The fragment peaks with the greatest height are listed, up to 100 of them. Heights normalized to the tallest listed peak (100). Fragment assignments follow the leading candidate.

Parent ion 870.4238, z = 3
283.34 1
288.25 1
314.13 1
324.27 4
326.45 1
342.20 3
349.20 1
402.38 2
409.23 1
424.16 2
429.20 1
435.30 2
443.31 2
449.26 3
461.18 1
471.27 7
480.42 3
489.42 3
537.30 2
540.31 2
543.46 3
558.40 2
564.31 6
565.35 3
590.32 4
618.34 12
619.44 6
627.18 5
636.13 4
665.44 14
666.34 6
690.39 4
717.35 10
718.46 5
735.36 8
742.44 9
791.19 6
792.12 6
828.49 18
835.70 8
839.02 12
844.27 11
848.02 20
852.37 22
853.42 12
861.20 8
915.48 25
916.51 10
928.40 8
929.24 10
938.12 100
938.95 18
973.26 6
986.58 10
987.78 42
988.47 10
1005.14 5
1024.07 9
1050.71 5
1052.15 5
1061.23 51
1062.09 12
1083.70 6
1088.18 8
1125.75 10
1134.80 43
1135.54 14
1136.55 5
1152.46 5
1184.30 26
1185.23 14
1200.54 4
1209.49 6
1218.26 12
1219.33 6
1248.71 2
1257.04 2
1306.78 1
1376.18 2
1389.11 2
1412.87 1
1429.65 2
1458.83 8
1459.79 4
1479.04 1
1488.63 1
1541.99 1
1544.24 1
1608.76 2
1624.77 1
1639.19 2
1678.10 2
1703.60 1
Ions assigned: 324.27 = b3-18 | 342.20 = b3 | 471.27 = b4-18 | 489.42 = b4 | 564.31 = y4 | 565.35 = y4 M+1 | 618.34 = b5-18 | 619.44 = b5-18 M+1 | 665.44 = y5 | 666.34 = y5 M+1 | 717.35 = b6-18 | 718.46 = b6-18 M+1 | 735.36 = b6 | 828.49 = y6 | 839.02 = b14-18^2 | 848.02 = b14^2 | 915.48 = y7 | 916.51 = y7 M+1 | 938.12 = y15^2 | 973.26 = b16^2 | 986.58 = y8 | 987.78 = y16^2 | 1052.15 = y17-18^2 | 1061.23 = y17^2 | 1088.18 = b18^2 | 1125.75 = y18-18^2 | 1134.80 = y18^2 | 1184.30 = y19^2 | 1218.26 = b20^2 | 1248.71 = y10 | 1458.83 = b12-18 | 1459.79 = b12-18 M+1
Possible sequences:
- EIVFFVPDREEDFASYTEFLR - 0.99
Modified residues: none | Formula: C122H173N27O37 | Mass error: +0.4 ppm | Intensity explained: 63% | Backbone bonds with an ion: 13 of 20 | Cleavage: one end was not made by the enzyme | Residues the ladder does not order: E1-I2, P7-E11, D12-F13, F19-L20

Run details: Species sampled: Arabidopsis thaliana. The peptides result from digestion with trypsin. The measurements were made on LTQ Orbitrap Velos. The fragment scans are low resolution (about ±0.5 m/z).